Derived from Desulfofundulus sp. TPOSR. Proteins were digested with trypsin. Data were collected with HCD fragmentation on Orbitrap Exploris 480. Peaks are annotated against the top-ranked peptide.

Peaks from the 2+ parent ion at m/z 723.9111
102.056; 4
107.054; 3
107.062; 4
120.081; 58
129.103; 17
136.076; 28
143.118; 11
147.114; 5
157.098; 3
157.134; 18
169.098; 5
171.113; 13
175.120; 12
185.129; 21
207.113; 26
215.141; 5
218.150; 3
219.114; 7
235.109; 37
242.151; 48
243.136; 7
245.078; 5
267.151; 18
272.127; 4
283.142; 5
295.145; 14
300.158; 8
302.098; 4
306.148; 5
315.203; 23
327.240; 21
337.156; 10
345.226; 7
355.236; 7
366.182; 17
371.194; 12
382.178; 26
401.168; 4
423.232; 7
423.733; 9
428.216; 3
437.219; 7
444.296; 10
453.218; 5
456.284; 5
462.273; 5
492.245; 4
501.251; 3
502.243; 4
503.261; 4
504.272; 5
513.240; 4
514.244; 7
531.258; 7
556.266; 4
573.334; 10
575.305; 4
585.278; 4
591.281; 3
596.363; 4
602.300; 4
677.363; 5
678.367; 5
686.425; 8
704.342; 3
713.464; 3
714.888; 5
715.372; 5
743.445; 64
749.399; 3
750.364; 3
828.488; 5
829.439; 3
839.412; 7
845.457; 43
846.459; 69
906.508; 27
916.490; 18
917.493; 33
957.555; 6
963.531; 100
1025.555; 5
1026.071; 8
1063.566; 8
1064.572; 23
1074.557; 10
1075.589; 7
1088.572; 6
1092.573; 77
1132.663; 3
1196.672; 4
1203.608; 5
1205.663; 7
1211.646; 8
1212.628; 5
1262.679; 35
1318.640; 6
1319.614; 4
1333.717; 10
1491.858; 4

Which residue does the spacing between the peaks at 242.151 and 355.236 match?
It works out to 113.085, which fits leucine or isoleucine (L/I) (residue mass 113.084).

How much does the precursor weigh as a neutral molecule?
With 1.00728 as the proton mass, (m/z − 1.00728) × 2 = 1445.808 Da.

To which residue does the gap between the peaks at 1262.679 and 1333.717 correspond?
With a residue mass of 71.037, alanine (A) matches the gap of 71.038.

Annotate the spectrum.
y1 +R (175.12); y3 +VA (345.23); y4 +V (444.30); y5 +E (573.33); y6 +L (686.43); y7 +G (743.45); y8 +Y (906.51); y9 +G (963.53); y10 +E (1092.57); y11 +L (1205.66); y12 +G (1262.68); y13 +A (1333.72); b2 +IA (185.13); b3 +G (242.15); b4 +L (355.24); y10-H2O (1074.56); a2 (157.13); a4 (327.24); internal GLE (300.16); internal AGLE (371.19); E immonium (102.06); Y immonium (136.08)

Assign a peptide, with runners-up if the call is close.
IAGLEGYGLEVVAR
Confidence: 90%
Lower-ranked matches: none close
Likely also present: YAFFAPANTFPAK [z=2] - y1 (147.11); y2 (218.15); b2 (235.11); y3 (315.20); b3 (382.18); y4 (462.27); y6 (677.36); y8 (845.46); y9 (916.49); y10 (1063.57)